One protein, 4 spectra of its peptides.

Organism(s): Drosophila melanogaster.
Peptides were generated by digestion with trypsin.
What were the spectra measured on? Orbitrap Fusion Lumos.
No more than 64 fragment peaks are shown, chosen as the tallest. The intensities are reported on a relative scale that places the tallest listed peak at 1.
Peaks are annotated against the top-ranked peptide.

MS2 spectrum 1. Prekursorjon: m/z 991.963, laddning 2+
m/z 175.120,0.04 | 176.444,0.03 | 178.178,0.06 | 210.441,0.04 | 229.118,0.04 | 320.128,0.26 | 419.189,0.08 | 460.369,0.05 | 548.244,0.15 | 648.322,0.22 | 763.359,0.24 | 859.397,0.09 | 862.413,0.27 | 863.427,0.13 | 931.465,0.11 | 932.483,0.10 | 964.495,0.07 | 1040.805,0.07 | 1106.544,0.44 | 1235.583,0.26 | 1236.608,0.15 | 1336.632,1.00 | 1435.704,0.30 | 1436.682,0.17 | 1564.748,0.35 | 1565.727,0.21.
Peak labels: 1336.632 y11+ | 1106.544 y9+ | 1564.748 y13+ | 1435.704 y12+ | 862.413 y7+ | 1235.583 y10+ | 320.128 b3+ | 763.359 y6+ | 648.322 y5+ | 548.244 b5+ | 859.397 b8-H2O+ | 419.189 b4+ | 229.118 internal-VE | 175.120 y1+
Shortlist:
#1 DGFVEVTELMVDMNLDR (confidence 99%)

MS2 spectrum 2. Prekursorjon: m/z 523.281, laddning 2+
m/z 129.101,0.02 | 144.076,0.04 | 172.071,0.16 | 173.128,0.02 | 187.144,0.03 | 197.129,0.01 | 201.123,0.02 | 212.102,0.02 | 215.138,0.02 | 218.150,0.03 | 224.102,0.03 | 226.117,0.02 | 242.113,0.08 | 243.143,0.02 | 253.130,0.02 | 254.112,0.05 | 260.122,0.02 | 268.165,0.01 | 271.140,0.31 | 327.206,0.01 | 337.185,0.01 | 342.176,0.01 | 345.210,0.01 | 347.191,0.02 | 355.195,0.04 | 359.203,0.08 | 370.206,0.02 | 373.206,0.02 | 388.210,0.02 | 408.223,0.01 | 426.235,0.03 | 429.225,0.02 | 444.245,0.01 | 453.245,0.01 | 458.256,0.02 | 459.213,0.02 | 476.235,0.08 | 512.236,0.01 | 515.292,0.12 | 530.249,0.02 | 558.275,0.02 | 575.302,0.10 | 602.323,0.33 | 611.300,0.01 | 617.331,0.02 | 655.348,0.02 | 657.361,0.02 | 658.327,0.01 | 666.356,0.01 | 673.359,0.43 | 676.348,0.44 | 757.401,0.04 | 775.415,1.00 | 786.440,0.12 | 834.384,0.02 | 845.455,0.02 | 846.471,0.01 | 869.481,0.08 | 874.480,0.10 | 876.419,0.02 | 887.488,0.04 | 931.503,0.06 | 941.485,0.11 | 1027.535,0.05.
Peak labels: 775.415 y7+ | 676.348 y6+ | 271.140 b3+ | 172.071 b2+ | 874.480 y8+ | 575.302 y5+ | 476.235 y4+ | 931.503 y9+ | 254.112 b3-NH3+ | 144.076 a2+ | 757.401 y7-H2O+ | 218.150 y2+ | 347.191 y3+ | 370.206 b4+ | 253.130 b3-H2O+ | 243.143 a3+ | 201.123 y2-NH3+ | 129.101 y1-H2O+ | 459.213 y4-NH3+ | 558.275 y5-NH3+ | 388.210 y7++ | 453.245 b5-H2O+
Shortlist:
#1 NGVVTVEEAK (confidence 99%)
Looks chimeric with: ASTLASGVPSR (2+, m/z 523.29): 260.122 b3+ | 359.203 y3+ | 373.206 b4+ | 444.245 b5+ | 515.292 y5+ | 602.323 y6+ | 673.359 y7+ | 786.440 y8+ | 887.488 y9+

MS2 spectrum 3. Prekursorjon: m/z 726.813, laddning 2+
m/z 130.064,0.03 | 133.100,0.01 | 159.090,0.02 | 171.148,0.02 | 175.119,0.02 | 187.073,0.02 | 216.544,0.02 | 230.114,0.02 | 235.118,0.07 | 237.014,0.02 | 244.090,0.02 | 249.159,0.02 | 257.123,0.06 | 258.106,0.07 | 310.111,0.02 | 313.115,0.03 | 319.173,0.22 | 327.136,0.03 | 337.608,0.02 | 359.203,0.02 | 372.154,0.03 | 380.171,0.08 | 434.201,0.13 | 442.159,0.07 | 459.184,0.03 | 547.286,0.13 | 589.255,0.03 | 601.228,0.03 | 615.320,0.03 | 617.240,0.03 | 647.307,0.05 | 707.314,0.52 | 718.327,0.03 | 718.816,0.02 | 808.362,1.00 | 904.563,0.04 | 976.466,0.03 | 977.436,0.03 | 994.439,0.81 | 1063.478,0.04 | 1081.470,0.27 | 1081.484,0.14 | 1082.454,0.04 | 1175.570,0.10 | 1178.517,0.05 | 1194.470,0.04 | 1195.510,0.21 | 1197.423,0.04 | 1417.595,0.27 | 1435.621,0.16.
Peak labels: 808.362 y7+ | 994.439 y8+ | 707.314 y6+ | 1081.470 y9+ | 319.173 y3+ | 1195.510 y10+ | 547.286 y5+ | 434.201 y4+ | 258.106 b3+ | 442.159 b5-NH3+ | 1063.478 y9-H2O+ | 459.184 b5+ | 372.154 b4+ | 589.255 y10-H2O++ | 159.090 immonium W | 230.114 a3+ | 187.073 internal-GE | 175.119 y1+
Shortlist:
#1 AGENSWTC(cam)LDGSR (confidence 99%)

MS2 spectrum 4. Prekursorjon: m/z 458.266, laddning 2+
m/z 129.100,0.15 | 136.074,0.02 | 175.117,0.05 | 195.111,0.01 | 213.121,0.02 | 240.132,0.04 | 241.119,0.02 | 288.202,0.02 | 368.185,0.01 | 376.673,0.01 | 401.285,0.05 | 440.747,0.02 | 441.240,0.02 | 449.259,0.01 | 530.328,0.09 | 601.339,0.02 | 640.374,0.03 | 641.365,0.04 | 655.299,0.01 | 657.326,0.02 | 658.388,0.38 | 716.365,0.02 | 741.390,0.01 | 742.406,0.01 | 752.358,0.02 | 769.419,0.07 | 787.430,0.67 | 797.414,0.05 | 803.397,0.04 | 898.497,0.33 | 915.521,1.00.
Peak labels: 915.521 parent+ | 787.430 y6+ | 658.388 y5+ | 530.328 y4+ | 769.419 y6-H2O+ | 175.117 y1+ | 401.285 y3+ | 641.365 y5-NH3+ | 240.132 b2-H2O+ | 640.374 y5-H2O+ | 288.202 y2+ | 241.119 b2-NH3+ | 449.259 parent-H2O++
Shortlist:
#1 KEQELLR (confidence 99%)

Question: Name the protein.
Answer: Glucosidase 2 subunit beta (GCS2beta, Q9VJD1).

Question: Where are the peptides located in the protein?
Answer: AGENSWTCLDGSR (47-59), KEQELLR (181-187), DGFVEVTELMVDMNLDR (245-261), NGVVTVEEAK (264-273).

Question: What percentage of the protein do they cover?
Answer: Coverage: 47 of 548 residues, 9%.